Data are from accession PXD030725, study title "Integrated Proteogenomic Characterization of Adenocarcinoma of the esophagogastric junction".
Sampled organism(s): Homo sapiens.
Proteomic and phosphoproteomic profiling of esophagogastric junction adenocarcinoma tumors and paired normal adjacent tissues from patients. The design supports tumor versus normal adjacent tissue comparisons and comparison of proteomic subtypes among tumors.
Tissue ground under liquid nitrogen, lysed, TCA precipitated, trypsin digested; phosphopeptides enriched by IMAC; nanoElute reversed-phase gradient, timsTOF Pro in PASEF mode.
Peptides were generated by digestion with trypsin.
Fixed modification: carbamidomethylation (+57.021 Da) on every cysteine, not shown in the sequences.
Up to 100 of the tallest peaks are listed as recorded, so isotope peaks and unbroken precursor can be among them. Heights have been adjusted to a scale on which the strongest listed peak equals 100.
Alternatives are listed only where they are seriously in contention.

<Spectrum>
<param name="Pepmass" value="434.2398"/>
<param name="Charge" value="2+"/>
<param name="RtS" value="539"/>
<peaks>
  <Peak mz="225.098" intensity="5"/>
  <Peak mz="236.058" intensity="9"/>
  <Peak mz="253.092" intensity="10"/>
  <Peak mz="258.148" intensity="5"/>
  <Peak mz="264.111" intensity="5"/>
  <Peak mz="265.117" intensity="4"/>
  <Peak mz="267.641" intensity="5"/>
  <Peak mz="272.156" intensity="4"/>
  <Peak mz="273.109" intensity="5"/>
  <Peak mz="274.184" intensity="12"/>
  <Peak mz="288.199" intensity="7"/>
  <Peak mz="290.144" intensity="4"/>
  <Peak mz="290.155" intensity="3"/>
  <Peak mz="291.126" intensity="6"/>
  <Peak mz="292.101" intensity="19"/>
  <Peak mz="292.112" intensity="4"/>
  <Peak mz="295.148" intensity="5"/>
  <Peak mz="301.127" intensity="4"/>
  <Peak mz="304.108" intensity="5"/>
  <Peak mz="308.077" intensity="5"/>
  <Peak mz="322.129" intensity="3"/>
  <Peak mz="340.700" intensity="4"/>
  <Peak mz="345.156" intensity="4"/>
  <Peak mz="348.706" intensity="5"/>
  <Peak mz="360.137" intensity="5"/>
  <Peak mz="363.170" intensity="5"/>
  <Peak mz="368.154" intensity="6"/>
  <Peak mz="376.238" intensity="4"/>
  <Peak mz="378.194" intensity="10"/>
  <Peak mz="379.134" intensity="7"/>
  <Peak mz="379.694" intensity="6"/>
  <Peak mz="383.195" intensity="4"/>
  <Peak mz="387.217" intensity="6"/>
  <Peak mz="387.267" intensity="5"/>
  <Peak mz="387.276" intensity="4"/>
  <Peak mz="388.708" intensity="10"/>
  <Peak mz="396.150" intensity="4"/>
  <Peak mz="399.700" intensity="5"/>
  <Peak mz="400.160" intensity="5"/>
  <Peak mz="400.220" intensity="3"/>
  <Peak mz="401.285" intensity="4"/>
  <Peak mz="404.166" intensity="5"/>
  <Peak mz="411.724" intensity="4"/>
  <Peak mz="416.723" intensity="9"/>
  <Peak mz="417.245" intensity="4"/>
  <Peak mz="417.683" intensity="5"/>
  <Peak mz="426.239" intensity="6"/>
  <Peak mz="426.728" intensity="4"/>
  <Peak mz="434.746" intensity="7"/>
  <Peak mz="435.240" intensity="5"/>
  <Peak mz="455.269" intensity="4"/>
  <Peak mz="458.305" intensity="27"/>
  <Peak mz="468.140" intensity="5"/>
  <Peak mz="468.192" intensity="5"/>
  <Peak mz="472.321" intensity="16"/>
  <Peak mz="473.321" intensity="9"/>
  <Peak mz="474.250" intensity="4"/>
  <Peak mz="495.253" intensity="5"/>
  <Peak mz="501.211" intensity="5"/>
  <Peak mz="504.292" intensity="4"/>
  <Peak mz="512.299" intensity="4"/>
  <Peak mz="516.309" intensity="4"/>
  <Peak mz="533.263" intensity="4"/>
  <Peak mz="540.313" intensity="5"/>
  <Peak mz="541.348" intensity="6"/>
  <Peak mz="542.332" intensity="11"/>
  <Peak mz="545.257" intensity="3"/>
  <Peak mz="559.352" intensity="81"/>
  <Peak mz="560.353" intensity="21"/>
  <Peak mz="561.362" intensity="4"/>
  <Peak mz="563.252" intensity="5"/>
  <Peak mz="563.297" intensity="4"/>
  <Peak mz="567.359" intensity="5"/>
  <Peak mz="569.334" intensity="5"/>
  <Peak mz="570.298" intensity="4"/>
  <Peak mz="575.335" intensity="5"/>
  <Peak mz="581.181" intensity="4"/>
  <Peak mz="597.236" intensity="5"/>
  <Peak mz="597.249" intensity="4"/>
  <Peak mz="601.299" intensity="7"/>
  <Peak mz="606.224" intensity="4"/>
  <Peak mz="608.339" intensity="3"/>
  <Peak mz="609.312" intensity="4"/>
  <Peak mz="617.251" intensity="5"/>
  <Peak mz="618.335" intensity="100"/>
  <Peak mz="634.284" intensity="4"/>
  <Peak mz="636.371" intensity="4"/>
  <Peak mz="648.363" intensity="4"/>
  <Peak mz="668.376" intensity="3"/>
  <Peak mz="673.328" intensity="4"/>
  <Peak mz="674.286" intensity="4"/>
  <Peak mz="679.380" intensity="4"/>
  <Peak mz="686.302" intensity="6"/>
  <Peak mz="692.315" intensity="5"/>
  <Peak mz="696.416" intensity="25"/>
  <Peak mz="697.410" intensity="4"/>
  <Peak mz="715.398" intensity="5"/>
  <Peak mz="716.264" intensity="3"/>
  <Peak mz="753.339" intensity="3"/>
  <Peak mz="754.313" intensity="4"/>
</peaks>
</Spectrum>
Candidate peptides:
- GNHSALLR (0.99)
Elemental formula: C36H62N14O11
Cleavages seen: 5 of 7
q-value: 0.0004
Source protein: ABI gene family member 3 (ABI3, Q9P2A4)
Residues: 21-28
Precursor neutral mass: 866.465 Da
Fragment assignments: 559.352 y(5)+, 696.416 y(6)+, 560.353 y(5)+ iso1, 292.101 b(3)-NH3+, 472.321 y(4)+, 542.332 y(5)-NH3+, 473.321 y(4)+ iso1, 288.199 y(2)+, 379.134 b(4)-NH3+, 541.348 y(5)-H2O+, 225.098 b(5)-H2O++, 563.252 b(6)-NH3+, 348.706 y(6)++, 679.380 y(6)-NH3+, 401.285 y(3)+